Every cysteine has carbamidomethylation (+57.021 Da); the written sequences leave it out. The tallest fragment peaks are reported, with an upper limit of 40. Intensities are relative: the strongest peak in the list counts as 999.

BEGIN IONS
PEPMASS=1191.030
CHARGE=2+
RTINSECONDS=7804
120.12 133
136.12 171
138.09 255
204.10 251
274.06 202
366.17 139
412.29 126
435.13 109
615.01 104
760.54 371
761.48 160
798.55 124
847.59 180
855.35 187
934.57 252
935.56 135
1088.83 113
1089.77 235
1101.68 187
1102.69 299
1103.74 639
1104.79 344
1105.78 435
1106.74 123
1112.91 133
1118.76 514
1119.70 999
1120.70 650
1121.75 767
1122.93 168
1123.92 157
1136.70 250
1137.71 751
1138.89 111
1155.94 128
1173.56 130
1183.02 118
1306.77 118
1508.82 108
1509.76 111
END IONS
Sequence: SDSYFSWSDWWSSPGFAIQK [0.90]
Modified residues: none
Formula: C113H145N25O33
Theoretical neutral mass: 2380.0437 Da
Protein: Lipoprotein lipase (LPL, P06858)
Protein positions: 411-430
Organism: Homo sapiens
Neutral mass: 2380.045 Da
Stretches of unproven order: S1-W7, S8-D9, P14-K20
Assigned peaks: y10 (1120.70); y10-NH3 (1103.74); y7 (760.54); y10-NH3 isotope (1104.79); y10-H2O (1102.69); y9 (934.57); b7-H2O (855.35); y8 (847.59); imm Y (136.12); y7 isotope (761.48); y9 isotope (935.56); imm F (120.12); y11 (1306.77); y13 isotope (1509.76); b4-H2O (435.13); y13 (1508.82)

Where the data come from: Sample: Homo sapiens. Neuron-derived exosomes were immunocaptured with an L1CAM antibody from the plasma of Parkinson disease patients to set up a rapid characterization workflow. Label-free LC-MS/MS was used to check the reproducibility of the enrichment (replicate enrichments) and to profile the exosome proteins of individual Parkinson disease patients. Experimental condition: material: neuron-derived exosomes from blood plasma; extract: L1CAM immunocapture, S-trap tryptic digest. The peptides come from proteins digested with trypsin. For these measurements the instrument was Orbitrap Fusion and fragmentation was done by HCD. Fragment masses are of low resolution, good to about 0.5 m/z.